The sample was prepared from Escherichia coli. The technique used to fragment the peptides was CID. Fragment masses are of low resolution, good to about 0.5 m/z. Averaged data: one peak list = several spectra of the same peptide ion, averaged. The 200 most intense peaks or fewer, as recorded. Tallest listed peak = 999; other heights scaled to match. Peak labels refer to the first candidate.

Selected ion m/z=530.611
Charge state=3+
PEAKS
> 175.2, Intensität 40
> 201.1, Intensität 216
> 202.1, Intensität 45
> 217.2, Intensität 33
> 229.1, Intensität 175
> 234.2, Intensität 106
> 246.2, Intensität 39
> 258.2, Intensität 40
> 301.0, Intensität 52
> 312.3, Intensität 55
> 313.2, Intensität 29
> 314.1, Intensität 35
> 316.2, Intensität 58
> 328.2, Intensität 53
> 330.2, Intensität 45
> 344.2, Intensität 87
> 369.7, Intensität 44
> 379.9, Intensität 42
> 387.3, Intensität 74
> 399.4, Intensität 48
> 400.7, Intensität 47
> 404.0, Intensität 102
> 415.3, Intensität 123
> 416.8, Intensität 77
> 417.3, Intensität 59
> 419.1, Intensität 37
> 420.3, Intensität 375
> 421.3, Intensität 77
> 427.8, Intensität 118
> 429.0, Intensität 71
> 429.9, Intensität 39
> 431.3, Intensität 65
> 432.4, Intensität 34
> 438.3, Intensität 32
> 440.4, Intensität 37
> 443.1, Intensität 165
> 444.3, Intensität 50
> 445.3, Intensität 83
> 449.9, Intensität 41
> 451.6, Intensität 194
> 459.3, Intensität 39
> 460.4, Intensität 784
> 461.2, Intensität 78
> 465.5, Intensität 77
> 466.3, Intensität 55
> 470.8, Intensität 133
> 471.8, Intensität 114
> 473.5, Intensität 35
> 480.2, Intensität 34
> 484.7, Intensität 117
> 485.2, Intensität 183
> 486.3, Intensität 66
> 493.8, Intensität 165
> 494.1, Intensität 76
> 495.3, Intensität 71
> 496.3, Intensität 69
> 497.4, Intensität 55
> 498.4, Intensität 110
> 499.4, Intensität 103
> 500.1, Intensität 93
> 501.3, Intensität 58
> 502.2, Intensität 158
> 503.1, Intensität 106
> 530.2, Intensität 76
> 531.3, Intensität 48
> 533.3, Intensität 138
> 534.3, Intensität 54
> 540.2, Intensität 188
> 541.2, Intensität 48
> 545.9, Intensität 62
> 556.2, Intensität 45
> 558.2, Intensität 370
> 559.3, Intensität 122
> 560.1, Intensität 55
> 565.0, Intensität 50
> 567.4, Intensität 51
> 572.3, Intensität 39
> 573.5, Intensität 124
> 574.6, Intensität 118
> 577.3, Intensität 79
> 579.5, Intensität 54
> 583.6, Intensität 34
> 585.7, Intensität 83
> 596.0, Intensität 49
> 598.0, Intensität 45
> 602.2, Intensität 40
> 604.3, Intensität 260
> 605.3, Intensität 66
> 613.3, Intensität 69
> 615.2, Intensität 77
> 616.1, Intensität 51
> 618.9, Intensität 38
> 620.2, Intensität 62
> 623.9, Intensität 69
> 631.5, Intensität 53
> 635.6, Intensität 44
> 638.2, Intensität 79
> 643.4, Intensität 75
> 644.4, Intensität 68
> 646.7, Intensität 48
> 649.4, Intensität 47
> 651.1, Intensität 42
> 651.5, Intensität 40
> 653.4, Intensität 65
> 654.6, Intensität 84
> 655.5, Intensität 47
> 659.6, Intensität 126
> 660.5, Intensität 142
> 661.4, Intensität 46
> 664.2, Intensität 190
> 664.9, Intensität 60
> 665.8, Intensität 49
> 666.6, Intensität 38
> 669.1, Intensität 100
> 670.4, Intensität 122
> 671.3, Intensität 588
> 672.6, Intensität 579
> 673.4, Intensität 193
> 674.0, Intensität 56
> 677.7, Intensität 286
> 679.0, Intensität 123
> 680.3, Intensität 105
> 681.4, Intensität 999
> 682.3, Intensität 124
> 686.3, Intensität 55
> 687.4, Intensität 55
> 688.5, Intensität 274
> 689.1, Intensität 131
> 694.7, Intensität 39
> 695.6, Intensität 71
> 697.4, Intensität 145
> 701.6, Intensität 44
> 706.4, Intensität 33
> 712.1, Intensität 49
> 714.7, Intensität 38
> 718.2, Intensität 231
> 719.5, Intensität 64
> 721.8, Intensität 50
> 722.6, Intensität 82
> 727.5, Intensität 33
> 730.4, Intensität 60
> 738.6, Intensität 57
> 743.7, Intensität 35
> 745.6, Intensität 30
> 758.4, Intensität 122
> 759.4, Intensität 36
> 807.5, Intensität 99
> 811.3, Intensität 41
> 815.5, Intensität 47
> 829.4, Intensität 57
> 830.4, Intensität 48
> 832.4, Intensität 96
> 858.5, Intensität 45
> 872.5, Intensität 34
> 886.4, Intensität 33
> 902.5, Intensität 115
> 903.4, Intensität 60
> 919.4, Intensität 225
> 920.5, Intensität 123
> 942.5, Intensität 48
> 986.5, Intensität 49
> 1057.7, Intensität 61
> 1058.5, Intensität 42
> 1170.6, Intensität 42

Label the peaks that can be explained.
a2 = 201.1, b2 = 229.1, y2 = 234.2, b3 = 344.2, y3 = 420.3, y3 isotope = 421.3, b8-18^2+ = 427.8, y8^2+ = 460.4, b9-18^2+ = 484.7, b9^2+ = 493.8, y4 = 533.3, y4 isotope = 534.3, b5-18 = 540.2, b5-18 isotope = 541.2, b5 = 558.2, b5 isotope = 559.3, y10^2+ = 573.5, b11^2+ = 585.7, y5 = 604.3, y5 isotope = 605.3, b6 = 671.3, b12^2+ = 679.0, y12^2+ = 681.4, y6 = 718.2, b13^2+ = 722.6, b7 = 758.4, b7 isotope = 759.4, y7 = 832.4, y8 = 919.4, y8 isotope = 920.5, b9 = 986.5, b11 = 1170.6

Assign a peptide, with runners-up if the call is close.
DIDTLISNNALWSK
Estimated confidence: very high

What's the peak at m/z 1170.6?
Peak at m/z 1170.6, assigned b11: the first 11 residues (DIDTLISNNAL), charge 1+.

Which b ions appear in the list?
b2, b3, b5, b6, b7, b9, b11, b12 and b13.

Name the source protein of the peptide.
Carbonic anhydrase 2 (can, P61517), residues 3 to 16.

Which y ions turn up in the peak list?
y2, y3, y4, y5, y6, y7, y8, y10 and y12.